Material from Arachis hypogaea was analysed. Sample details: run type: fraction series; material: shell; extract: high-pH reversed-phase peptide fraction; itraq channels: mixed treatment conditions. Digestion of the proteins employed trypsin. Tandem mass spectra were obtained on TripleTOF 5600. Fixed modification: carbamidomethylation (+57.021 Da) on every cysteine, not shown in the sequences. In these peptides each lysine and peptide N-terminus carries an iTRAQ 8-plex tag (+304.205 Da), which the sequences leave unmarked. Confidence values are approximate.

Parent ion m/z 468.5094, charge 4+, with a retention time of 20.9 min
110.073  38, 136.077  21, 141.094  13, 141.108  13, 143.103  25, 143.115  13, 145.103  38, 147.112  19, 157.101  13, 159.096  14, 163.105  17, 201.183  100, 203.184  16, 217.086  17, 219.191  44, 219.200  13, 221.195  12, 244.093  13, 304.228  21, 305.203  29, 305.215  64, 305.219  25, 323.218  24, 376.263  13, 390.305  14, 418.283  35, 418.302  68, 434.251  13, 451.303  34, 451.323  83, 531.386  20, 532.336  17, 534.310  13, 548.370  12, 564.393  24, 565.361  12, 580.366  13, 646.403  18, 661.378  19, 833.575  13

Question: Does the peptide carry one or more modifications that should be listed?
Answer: No modifications to list.

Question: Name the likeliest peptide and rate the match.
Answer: {"LLDDSNESELK": "98%"}

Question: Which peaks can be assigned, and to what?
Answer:
451.323 y1+
418.302 b1+
305.215 tag ion
564.393 y2+
531.386 b2+
646.403 b3+
390.305 a1+

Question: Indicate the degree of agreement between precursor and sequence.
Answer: Calculated m/z: 468.5109; error: -3.2 ppm.

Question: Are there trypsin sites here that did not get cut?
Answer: Missed sites: 0.

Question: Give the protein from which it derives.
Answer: Glycosyltransferase (Ahy_B02g057758, A0A445ACV5), residues 198 to 208; number of other genes with the same peptide: 2.